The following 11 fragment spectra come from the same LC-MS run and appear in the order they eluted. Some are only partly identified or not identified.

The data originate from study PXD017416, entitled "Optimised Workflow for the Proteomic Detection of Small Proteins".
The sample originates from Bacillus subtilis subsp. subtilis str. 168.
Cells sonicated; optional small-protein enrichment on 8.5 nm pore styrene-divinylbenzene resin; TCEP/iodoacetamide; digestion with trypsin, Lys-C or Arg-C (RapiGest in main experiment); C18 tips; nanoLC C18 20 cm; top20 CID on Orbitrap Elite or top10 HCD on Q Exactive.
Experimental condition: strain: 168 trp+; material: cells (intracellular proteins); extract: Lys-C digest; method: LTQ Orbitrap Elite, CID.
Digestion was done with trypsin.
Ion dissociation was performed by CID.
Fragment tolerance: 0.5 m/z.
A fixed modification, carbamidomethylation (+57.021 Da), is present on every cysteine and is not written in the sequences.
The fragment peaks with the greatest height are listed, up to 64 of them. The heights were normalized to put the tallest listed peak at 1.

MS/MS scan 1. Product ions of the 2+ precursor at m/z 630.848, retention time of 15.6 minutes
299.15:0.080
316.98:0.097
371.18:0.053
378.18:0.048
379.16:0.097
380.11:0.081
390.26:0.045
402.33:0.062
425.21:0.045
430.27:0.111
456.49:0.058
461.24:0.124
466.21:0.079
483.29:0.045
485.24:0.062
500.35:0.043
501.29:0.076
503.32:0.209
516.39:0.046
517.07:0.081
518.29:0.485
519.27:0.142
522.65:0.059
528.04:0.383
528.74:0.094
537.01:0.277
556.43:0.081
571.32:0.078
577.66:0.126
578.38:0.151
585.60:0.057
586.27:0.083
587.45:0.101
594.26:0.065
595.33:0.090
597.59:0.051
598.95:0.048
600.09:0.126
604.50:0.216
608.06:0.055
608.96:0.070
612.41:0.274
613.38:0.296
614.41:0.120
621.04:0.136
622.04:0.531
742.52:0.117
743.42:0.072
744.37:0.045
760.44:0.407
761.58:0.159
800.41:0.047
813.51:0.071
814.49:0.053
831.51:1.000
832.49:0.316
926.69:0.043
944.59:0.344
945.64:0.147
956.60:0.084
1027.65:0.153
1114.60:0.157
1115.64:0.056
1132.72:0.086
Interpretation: STQIAQ[Deamidated]LGRASK
ID confidence: high, 98%
Theoretical neutral mass: 1259.6834 Da | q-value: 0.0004
Fragment assignments: {"b3-18": 299.15, "a4": 402.33, "b4": 430.27, "y4": 461.24, "b5-18": 483.29, "y5-18": 500.35, "y5": 518.29, "y5 isotope": 519.27, "y10-18^2+": 528.04, "y10^2+": 537.01, "y11^2+": 587.45, "b6-18": 612.41, "y6-18 or b6-17": 613.38, "prec-18^2+": 622.04, "y7": 760.44, "y7 isotope": 761.58, "b8": 800.41, "y8-18": 813.51, "y8": 831.51, "y8 isotope": 832.49, "y9-18": 926.69, "y9": 944.59, "y9 isotope": 945.64, "b9": 956.60, "b10": 1027.65, "b11": 1114.60, "b11 isotope": 1115.64}

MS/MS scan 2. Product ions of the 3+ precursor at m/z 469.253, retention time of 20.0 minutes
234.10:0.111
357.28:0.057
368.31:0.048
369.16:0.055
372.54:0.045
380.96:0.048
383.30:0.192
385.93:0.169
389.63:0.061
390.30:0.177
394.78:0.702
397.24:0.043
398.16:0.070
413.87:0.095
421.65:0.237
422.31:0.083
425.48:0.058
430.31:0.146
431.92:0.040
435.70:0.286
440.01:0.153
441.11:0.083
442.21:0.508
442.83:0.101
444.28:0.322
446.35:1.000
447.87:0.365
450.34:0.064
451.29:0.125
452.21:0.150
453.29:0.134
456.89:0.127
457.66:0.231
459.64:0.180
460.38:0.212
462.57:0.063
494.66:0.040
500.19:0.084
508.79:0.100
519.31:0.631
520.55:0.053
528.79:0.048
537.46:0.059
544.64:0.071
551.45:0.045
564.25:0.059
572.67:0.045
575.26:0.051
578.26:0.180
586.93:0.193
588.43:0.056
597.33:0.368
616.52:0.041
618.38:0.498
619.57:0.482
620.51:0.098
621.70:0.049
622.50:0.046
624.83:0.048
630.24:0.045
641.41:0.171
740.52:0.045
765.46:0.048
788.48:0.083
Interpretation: RSLLGNM[Oxidation]VEGVSK
ID confidence: high, 99%
Theoretical neutral mass: 1404.7395 Da | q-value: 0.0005
Fragment assignments: {"y2": 234.10, "b3": 357.28, "y7^2+": 383.30, "b7-18^2+": 385.93, "y4": 390.30, "b7^2+": 394.78, "b8^2+": 444.28, "b9^2+": 508.79, "y5": 519.31, "b10^2+": 537.46, "b11^2+": 586.93, "y6": 618.38, "b6": 641.41, "y7": 765.46, "b7": 788.48}

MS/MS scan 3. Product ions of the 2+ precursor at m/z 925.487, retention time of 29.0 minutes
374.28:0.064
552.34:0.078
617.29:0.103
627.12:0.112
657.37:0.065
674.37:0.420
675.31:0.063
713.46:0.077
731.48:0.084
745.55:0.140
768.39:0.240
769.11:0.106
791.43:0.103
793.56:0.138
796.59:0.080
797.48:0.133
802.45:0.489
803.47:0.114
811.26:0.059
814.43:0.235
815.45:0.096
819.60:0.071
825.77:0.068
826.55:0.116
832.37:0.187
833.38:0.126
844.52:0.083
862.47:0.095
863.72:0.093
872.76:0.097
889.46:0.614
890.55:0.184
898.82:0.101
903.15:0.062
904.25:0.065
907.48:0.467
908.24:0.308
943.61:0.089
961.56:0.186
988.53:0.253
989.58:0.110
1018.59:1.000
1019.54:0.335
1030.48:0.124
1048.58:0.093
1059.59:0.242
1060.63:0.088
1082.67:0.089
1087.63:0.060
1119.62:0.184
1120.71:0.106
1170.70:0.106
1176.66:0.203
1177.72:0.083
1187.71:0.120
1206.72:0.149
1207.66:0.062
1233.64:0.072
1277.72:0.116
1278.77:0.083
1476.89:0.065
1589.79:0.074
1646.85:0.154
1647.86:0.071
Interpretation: no peptide assigned

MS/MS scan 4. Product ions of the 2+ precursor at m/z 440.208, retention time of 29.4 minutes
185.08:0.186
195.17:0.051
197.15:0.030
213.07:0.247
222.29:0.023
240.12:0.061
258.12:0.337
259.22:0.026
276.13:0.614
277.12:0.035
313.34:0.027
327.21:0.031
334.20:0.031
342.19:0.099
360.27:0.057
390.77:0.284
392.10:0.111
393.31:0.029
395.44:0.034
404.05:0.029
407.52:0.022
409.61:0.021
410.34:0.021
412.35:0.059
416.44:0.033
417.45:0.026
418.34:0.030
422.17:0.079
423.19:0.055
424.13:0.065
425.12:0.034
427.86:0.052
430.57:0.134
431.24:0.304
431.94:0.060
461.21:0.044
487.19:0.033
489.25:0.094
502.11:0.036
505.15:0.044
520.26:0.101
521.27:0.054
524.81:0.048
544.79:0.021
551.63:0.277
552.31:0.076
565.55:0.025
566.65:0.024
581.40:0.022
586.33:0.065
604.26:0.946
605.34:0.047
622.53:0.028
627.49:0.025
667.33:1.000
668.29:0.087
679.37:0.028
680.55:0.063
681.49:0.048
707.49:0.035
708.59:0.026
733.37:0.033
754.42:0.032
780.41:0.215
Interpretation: [Delta:H(2)C(2)]-VSFEDEK
ID confidence: fairly high, 90%
Theoretical neutral mass: 878.4022 Da | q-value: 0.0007
Fragment assignments: {"a2": 185.08, "b2-18": 195.17, "b2": 213.07, "y2-18": 258.12, "y2": 276.13, "b3-18": 342.19, "b3": 360.27, "prec-18^2+": 431.24, "b4": 489.25, "y4": 520.26, "b5-18": 586.33, "b5": 604.26, "b5 isotope": 605.34, "y5": 667.33, "y5 isotope": 668.29, "b6": 733.37, "y6": 754.42}

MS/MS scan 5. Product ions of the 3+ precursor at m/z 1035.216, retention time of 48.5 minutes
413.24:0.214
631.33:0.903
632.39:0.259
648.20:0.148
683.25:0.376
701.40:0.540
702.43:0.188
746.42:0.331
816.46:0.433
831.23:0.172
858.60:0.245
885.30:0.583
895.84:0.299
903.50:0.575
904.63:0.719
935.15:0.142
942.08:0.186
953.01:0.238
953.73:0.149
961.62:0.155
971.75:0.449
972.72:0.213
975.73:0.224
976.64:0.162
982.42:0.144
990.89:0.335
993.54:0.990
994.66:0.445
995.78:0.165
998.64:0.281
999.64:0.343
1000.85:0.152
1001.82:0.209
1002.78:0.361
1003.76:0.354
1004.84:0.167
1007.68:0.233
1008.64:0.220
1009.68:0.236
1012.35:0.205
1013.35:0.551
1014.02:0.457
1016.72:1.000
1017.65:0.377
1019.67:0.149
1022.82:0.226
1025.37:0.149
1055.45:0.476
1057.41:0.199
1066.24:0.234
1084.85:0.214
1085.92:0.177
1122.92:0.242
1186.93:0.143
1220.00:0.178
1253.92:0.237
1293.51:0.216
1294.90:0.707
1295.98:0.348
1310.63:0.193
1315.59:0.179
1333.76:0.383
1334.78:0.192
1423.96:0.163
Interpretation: EDTHIRLQPENPTM[Oxidation]EPIILQNVSILGK at M+2
ID confidence: fairly high, 95%
Theoretical neutral mass: 3100.6227 Da | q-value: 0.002
Fragment assignments: {"y12^2+": 648.20, "y8": 858.60, "y16^2+": 885.30, "b15^2+": 904.63, "y17^2+": 942.08, "b16^2+": 953.01, "y9": 971.75, "y9 isotope": 972.72, "b8": 993.54, "b8 isotope": 994.66, "b17^2+": 1009.68, "y19^2+": 1055.45, "b18^2+": 1066.24, "y10": 1084.85, "y10 isotope": 1085.92, "b19^2+": 1122.92, "b20^2+": 1186.93, "y22^2+": 1253.92, "b22^2+": 1293.51, "y12": 1294.90, "y12 isotope": 1295.98, "y23^2+": 1310.63, "b11": 1333.76, "b11 isotope": 1334.78, "y13": 1423.96}

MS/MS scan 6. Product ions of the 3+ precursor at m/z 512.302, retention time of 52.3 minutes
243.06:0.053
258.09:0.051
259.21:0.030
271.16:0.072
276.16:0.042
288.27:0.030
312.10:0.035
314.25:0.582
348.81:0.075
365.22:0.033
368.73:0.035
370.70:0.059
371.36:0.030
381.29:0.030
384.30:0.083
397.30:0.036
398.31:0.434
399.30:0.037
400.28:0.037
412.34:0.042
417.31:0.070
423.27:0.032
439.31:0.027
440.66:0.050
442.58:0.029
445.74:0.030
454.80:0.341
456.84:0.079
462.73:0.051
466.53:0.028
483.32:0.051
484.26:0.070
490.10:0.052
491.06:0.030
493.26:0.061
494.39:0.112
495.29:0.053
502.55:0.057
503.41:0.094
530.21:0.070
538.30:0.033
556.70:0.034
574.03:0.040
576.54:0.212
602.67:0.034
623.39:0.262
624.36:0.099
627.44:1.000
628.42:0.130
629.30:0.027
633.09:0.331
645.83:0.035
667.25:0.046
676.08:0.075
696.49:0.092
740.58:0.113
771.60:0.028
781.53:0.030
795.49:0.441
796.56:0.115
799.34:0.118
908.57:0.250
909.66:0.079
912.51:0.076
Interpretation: no confident match

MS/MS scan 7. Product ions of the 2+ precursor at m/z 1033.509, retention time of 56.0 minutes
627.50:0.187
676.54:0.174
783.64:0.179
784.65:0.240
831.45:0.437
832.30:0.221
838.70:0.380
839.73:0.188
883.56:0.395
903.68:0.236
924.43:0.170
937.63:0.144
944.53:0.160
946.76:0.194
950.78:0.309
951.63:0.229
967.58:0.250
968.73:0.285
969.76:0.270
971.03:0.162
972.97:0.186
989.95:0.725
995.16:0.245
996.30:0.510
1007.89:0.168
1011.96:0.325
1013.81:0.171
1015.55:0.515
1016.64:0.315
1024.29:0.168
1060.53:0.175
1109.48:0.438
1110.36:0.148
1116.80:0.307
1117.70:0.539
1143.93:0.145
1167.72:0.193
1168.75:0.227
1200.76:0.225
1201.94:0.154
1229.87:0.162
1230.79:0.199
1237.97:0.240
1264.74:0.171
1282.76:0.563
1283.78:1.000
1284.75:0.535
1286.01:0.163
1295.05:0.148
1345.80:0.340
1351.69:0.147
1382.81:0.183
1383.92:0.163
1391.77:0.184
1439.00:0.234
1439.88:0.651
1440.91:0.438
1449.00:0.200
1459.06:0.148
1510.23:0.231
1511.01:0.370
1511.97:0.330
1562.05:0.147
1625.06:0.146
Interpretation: ELAEIAGVDAEEYGLN[Deamidated]MLK
ID confidence: low, 55%
Alternative assignments: ELAEIAGVDAEEYGLNMLK at M+1 (very low, 5%)
Fragment assignments (first sequence): {"b6": 627.50, "y6": 676.54, "b8": 783.64, "y8": 968.73, "y10": 1168.75, "y11": 1283.78, "y11 isotope": 1284.75, "y12": 1382.81, "y12 isotope": 1383.92, "y13": 1439.88, "y13 isotope": 1440.91, "y14": 1511.01, "y14 isotope": 1511.97}

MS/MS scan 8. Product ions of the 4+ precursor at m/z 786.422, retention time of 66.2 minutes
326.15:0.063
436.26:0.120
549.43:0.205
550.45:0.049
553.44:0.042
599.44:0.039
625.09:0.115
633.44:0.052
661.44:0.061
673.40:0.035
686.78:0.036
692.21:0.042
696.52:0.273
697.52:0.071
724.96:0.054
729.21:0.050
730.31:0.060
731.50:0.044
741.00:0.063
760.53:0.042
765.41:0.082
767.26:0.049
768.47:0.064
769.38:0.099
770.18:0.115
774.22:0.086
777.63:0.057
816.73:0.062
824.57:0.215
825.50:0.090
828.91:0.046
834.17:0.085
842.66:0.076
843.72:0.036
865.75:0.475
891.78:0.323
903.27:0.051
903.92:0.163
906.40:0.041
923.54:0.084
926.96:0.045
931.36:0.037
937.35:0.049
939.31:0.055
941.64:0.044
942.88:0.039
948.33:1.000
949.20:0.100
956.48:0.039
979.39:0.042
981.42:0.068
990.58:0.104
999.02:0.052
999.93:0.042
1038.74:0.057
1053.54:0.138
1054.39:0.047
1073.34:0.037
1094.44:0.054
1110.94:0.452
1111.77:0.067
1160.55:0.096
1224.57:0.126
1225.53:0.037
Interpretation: unassigned

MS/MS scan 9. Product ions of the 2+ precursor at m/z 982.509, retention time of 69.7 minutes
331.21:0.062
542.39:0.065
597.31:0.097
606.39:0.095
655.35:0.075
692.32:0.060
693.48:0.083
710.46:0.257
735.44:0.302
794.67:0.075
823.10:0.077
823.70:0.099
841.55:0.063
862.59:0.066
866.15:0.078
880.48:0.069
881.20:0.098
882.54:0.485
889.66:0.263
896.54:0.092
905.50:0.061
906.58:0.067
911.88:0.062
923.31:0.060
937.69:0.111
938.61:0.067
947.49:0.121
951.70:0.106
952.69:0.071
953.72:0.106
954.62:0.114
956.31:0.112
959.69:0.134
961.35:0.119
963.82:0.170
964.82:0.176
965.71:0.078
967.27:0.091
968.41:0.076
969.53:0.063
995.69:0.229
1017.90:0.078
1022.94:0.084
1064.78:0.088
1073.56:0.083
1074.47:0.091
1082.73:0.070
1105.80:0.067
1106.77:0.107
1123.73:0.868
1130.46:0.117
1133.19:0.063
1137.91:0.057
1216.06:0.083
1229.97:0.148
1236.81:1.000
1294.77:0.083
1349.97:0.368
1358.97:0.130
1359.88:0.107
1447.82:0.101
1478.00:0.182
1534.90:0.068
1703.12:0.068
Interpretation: SVN[Deamidated]GQQIIQLFEQFSPK
ID confidence: medium, 75%
Alternative assignments: SVNGQ[Deamidated]QIIQLFEQFSPK (very low, 15%)
Fragment assignments (first sequence): {"b6-18": 597.31, "y5": 606.39, "b7-18": 710.46, "y6": 735.44, "y13-18^2+": 794.67, "y14-18^2+": 823.10, "b8": 841.55, "y7": 882.54, "y15^2+": 889.66, "b9-18": 951.70, "y8": 995.69, "b10-18": 1064.78, "b10": 1082.73, "y9-18": 1105.80, "y9-17": 1106.77, "y9": 1123.73, "b11": 1229.97, "y10": 1236.81, "y11": 1349.97, "b12": 1358.97, "b12 isotope": 1359.88, "y12": 1478.00, "b15-18": 1703.12}

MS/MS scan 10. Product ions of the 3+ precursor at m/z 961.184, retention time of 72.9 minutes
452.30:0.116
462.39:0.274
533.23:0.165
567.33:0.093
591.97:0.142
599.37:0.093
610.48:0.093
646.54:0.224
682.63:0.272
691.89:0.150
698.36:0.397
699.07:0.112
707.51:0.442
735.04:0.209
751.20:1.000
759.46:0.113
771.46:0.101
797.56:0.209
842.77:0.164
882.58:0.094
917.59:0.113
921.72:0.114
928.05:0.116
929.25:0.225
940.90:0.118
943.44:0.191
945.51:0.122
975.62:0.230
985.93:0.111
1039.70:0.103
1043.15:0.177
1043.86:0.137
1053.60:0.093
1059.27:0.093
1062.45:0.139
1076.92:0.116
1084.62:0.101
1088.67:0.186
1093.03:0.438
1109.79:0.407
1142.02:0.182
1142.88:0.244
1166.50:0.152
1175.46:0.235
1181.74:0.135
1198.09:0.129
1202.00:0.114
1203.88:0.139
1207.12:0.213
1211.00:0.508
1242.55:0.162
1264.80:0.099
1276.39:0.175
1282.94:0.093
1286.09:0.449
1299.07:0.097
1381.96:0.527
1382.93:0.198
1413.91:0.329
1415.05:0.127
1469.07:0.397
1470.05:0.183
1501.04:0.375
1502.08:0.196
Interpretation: [Delta:H(2)C(2)]-DGISAEVVDLRTVSPLDIDTIIASVEK
ID confidence: medium, 65%
Fragment assignments: {"b5-18": 452.30, "y4": 462.39, "y5": 533.23, "b6": 599.37, "y6": 646.54, "b13-18^2+": 682.63, "b7": 698.36, "y13^2+": 707.51, "b14^2+": 735.04, "y14^2+": 751.20, "y7": 759.46, "b8": 797.56, "y17^2+": 929.25, "y9": 975.62, "y18^2+": 985.93, "y19^2+": 1043.15, "b20^2+": 1062.45, "y10": 1088.67, "y20^2+": 1093.03, "b21-18^2+": 1109.79, "b22-18^2+": 1166.50, "b22^2+": 1175.46, "b11": 1181.74, "b23-18^2+": 1202.00, "y11": 1203.88, "y22^2+": 1207.12, "b23^2+": 1211.00, "y23^2+": 1242.55, "b12-18": 1264.80, "b12": 1282.94, "y24^2+": 1286.09, "b13": 1381.96, "b13 isotope": 1382.93, "y13": 1413.91, "y13 isotope": 1415.05, "b14": 1469.07, "b14 isotope": 1470.05, "y14": 1501.04, "y14 isotope": 1502.08}

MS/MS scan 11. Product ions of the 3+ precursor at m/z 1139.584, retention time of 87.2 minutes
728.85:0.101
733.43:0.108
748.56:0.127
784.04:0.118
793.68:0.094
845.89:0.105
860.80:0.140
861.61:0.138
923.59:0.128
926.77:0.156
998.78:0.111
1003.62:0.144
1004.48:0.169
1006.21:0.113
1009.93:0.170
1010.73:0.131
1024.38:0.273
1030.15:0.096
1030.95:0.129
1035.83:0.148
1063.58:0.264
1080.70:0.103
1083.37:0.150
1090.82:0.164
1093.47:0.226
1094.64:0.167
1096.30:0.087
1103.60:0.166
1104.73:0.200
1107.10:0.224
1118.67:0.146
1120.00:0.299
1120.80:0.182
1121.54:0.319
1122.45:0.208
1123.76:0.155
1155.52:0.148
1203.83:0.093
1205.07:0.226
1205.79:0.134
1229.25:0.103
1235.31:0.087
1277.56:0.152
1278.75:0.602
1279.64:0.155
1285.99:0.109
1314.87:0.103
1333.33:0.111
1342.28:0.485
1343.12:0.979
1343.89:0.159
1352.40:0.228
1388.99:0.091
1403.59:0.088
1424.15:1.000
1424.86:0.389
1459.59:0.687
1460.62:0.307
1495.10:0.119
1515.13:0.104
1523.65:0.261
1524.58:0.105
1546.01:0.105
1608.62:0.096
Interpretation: VTGLQAYGAFVALDEETQ[Deamidated]GLVHISEVTHGFVK
ID confidence: medium, 75%
Fragment assignments: {"b7": 733.43, "y9": 1003.62, "y18^2+": 1006.21, "y19^2+": 1063.58, "y20^2+": 1120.00, "y21^2+": 1155.52, "y22^2+": 1205.07, "y23^2+": 1278.75, "y25^2+": 1343.12, "y26^2+": 1424.15, "y27^2+": 1459.59, "y28^2+": 1523.65}